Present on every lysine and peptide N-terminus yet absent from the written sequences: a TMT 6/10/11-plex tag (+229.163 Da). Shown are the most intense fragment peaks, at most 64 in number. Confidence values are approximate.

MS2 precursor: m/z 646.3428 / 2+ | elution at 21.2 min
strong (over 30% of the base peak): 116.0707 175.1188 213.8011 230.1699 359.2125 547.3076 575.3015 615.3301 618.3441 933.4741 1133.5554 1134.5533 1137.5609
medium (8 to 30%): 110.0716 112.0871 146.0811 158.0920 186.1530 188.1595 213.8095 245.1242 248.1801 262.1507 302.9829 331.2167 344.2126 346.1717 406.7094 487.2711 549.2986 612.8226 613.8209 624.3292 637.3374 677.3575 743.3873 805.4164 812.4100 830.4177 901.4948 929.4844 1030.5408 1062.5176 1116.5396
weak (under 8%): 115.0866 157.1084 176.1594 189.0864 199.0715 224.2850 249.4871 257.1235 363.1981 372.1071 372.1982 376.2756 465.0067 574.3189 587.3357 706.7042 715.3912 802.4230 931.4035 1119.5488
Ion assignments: y1 = 175.1188; y2 = 262.1507; y3 = 363.1981; y5 = 549.2986; y6 = 677.3575; y7 = 805.4164; y8 = 933.4741; b1 = 359.2125; b2 = 487.2711; b3 = 615.3301; b4 = 743.3873; b5 = 830.4177; b6 = 929.4844; b7 = 1030.5408; y1-H2O = 157.1084; y1-NH3 = 158.0920; y2-NH3 = 245.1242; y3-NH3 = 346.1717; b5-H2O = 812.4100; a1 = 331.2167; a3 = 587.3357; a4 = 715.3912; a5 = 802.4230; a6 = 901.4948; p-H2O^2 = 637.3374; imm R-NH3 = 112.0871; whole tag = 230.1699
Assignment: EQQQSVTSR
Confidence in the match: firm, 99%
Precursor error: -1.6 ppm | Bond coverage: 8 of 8 | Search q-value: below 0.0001 | Protein's organism: Equus caballus | Observed mass: 1290.671 Da | Order not shown by the fragments: none

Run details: Species: Equus caballus. The study asks which molecular changes drive myofibrillar myopathy (MFM) in Warmblood horses. Gluteus medius biopsies from 5 MFM and 4 control Warmblood horses were profiled by TMT10 quantitative proteomics alongside a separate mRNA-seq dataset. The sample: strain: Warmblood; material: gluteus medius muscle; mixed groups: myofibrillar myopathy and control horses in one TMT10 set; extract: RIPA buffer protein extract, tryptic peptides. Digest: trypsin. The measurements were made on Q Exactive HF.